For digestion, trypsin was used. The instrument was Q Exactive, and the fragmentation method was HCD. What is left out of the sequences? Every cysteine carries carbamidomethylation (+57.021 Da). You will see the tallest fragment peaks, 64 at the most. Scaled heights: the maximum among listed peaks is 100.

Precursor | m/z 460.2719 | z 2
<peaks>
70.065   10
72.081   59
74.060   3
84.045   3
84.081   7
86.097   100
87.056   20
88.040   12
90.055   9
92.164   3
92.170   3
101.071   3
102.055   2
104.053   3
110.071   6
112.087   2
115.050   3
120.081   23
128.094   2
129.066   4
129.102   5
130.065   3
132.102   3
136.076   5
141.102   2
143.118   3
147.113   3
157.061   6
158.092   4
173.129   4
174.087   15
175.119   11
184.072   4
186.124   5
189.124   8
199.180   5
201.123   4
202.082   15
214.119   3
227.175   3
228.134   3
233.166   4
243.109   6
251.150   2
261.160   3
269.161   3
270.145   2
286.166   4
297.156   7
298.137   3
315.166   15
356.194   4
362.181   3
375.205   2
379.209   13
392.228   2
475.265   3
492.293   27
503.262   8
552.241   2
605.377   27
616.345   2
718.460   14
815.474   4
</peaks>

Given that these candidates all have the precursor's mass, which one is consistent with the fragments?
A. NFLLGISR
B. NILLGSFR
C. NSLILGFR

It is C, NSLILGFR.

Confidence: high
Ion assignments:
175.119  y1
379.209  y3
492.293  y4
605.377  y5
718.460  y6
202.082  b2
315.166  b3
158.092  y1-NH3
362.181  y3-NH3
475.265  y4-NH3
184.072  b2-H2O
297.156  b3-H2O
298.137  b3-NH3
87.056  a1
174.087  a2
173.129  int(SL-CO)
199.180  int(LI-CO)
201.123  int(SL)
227.175  int(LI)
86.097  Imm-L/I
112.087  Imm-R-NH3
120.081  Imm-F